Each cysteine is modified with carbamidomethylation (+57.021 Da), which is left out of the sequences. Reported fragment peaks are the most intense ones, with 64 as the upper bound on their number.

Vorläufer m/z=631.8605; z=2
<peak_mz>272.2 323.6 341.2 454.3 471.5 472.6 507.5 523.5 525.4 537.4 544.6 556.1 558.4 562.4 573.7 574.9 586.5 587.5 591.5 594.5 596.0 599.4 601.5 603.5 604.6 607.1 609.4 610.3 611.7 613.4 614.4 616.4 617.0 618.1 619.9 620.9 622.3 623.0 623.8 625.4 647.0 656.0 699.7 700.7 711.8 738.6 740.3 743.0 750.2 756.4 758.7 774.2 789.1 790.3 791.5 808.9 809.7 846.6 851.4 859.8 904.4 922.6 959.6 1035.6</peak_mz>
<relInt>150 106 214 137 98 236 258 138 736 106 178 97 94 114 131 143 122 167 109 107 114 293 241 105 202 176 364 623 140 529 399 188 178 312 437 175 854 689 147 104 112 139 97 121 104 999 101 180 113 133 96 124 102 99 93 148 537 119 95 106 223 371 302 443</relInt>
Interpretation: NILLAPPSYFK - 0.99
Modified residues: none | Elemental formula: C62H95N13O15 | Intensity explained: 29% | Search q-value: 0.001 | Source protein: Dihydrodipicolinate synthase (pRL120004, Q1M599) | Species: Rhizobium johnstonii | Neutral mass: 1261.706 Da | Order taken from the database: P6-K11
Peak assignments: y6 = 738.6, y7 +A = 809.7, y8 +L = 922.6, y9 +L = 1035.6, y10^2+ +I = 574.9, b3 +NIL = 341.2, b4 +L = 454.3, b5 +A = 525.4, prec-18^2+ = 623.0

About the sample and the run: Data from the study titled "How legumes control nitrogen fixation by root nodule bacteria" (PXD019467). Sample from Rhizobium johnstonii 3841. Recorded for this sample: strain: 3841; material: bacterial cells (nodule bacteroids mixed with free-living cells); mix: unlabelled pea nodule bacteroids vs 15N-labelled free-living cells (AMS with succinate). Protease for the digest: trypsin. Instrument used: LTQ Orbitrap. Fragmentation used: CID. Fragments were measured at unit resolution, so match them within 0.5 m/z.